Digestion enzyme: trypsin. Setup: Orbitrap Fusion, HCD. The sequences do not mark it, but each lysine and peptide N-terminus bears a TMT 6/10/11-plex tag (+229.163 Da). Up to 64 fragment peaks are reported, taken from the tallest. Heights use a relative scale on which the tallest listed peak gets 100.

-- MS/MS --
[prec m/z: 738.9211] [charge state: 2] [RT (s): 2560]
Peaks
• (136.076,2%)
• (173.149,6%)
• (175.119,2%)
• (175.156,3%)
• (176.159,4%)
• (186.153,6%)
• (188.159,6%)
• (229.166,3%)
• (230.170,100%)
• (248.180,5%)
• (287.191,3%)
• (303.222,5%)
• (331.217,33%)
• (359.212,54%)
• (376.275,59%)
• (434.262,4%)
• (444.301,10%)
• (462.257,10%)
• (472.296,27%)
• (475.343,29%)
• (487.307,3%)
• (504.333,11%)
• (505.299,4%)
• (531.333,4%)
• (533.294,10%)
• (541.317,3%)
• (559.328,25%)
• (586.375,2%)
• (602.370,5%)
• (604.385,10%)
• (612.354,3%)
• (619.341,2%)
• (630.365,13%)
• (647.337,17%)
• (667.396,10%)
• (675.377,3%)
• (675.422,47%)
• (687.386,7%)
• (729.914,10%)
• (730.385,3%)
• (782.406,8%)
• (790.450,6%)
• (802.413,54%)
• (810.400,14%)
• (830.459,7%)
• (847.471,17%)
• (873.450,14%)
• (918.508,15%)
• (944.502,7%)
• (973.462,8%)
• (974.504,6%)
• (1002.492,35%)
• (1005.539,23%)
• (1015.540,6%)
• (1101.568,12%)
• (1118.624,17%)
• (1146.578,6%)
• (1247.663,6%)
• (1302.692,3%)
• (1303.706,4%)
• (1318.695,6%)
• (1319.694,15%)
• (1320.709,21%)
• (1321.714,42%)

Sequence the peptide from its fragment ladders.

Precursor record: m/z 738.9211 | charge 2+ | neutral mass 1475.828 Da.

Starting from water plus a proton (19.018), the y series reads from the C-terminus:
y1 376.275: +357.257 = K(+229.16)
y2 475.343: +99.068 = V
y3 604.385: +129.042 = E
y4 675.422: +71.037 = A
y5 790.450: +115.028 = D
y6 847.471: +57.021 = G
y7 918.508: +71.037 = A
y8 1005.539: +87.031 = S
y9 1118.624: +113.085 = L/I
The last y ion falls 358.21 short of MH+, which corresponds to E with the terminal +229.16

Reading from the N-terminal end, the b series starts at a proton (1.007):
b1 359.212: +358.205 = E with the terminal +229.16
b2 472.296: +113.084 = L/I
b3 559.328: +87.032 = S
b4 630.365: +71.037 = A
b5 687.386: +57.021 = G
b6 802.413: +115.027 = D
b7 873.450: +71.037 = A
b8 1002.492: +129.042 = E
b9 1101.568: +99.076 = V
Delta mass, final b ion to full peptide (MH+ minus water): 357.26 = K(+229.16)

Matched to ELSAGDAEVK, 1475.824 Da calc. These steps cannot tell L from I.

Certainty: 0.99
Fragment assignments: 376.275: y1+; 475.343: y2+; 604.385: y3+; 675.422: y4+; 790.450: y5+; 847.471: y6+; 918.508: y7+; 1005.539: y8+; 1118.624: y9+; 359.212: b1+; 472.296: b2+; 559.328: b3+; 630.365: b4+; 687.386: b5+; 802.413: b6+; 873.450: b7+; 1002.492: b8+; 1101.568: b9+; 586.375: y3-H2O+; 541.317: b3-H2O+; 612.354: b4-H2O+; 331.217: a1+; 444.301: a2+; 531.333: a3+; 602.370: a4+; 974.504: a8+; 729.914: precursor-H2O++; 230.170: cleaved tag
Further peaks fit a co-eluting peptide: TMANYYQK [z=2] - 462.257: b2+; 504.333: y2+; 533.294: b3+; 647.337: b4+; 667.396: y3+; 810.400: b5+; 830.459: y4+; 944.502: y5+; 973.462: b6+; 1015.540: y6+; 1146.578: y7+